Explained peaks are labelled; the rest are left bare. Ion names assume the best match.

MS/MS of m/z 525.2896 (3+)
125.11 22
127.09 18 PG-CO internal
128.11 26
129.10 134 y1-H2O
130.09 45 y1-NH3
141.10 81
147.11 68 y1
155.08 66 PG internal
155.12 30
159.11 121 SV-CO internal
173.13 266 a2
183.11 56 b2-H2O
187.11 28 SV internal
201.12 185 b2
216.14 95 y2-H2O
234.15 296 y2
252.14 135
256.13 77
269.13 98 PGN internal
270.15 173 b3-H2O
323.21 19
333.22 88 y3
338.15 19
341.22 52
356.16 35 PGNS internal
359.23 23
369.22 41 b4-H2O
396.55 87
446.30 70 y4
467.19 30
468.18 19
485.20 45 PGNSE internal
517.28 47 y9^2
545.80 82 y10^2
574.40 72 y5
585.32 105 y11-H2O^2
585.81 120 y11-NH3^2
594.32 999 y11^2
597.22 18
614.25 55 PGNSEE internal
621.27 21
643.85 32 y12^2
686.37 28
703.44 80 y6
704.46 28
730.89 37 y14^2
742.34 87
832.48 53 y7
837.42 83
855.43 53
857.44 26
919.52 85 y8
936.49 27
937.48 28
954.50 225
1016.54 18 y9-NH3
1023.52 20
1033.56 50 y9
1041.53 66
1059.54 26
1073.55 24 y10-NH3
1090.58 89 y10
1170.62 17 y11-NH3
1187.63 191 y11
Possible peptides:
1. ISSVPGNSEEKLVSK: 0.99
Modifications: none
Elemental formula: C67H116N18O25
Error: +7.0 ppm
Backbone bonds with an ion: 14 of 14
Precursor neutral mass: 1572.847 Da
Order taken from the database: none

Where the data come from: Biological source: Homo sapiens. Protease for the digest: trypsin. Dissociation method: HCD.